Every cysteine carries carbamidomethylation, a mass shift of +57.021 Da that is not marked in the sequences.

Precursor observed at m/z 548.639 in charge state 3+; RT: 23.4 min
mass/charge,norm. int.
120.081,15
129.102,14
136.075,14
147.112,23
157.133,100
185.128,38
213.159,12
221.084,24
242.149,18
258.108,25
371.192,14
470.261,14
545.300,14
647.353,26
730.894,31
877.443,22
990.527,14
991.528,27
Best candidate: ALGAELVLTEPAKGM(ox)K (90%)
Mods: oxidation on M15; Formula: C72H126N18O23S; Intensity explained: 72%; Backbone bonds with an ion: 7 of 15; Order taken from the database: A1-L2, A4-L6, T9-E10, P11-M15
Fragment annotation: y1 at 147.112; y6 at 647.353; y8 at 877.443; y9 at 990.527; y10^2 at 545.300; b2 at 185.128; b3 at 242.149; y1-H2O at 129.102; a2 at 157.133; int. LV at 213.159; int. GAE at 258.108; int. LGAE at 371.192

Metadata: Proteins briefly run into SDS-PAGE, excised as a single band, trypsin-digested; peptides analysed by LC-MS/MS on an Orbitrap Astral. Sample details: material: biological traces on historical clothing; extract: SDS-PAGE single band, trypsin digest. Proteins were subjected to digestion with trypsin. The mass spectrometer used for acquisition was Orbitrap Astral.